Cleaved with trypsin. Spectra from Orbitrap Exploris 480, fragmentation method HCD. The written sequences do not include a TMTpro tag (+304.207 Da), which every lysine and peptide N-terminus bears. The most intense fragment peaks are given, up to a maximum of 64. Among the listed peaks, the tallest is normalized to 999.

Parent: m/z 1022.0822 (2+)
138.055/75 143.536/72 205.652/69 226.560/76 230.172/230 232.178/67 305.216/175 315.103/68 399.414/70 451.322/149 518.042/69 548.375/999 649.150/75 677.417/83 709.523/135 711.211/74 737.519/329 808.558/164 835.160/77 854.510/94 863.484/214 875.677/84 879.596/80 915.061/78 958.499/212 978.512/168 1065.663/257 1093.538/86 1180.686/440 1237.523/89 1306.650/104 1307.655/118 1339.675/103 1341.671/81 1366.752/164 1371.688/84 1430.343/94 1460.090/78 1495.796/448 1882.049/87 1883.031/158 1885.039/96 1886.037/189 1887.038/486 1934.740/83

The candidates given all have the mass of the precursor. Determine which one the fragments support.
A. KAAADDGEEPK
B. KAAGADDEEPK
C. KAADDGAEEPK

A. Number of matched b and y ions: 14 for A, 9 for B and 9 for C.

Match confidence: 0.99
Assignments:
- intact tag, 305.22
- y1, 451.32
- y2, 548.38
- y3, 677.42
- a1, 709.52
- b1, 737.52
- b2, 808.56
- y5, 863.48
- b3, 879.60
- y6, 978.51
- b5, 1065.66
- y7, 1093.54
- b6, 1180.69
- y10, 1306.65
- y10+i, 1307.66
- b8, 1366.75
- b9, 1495.80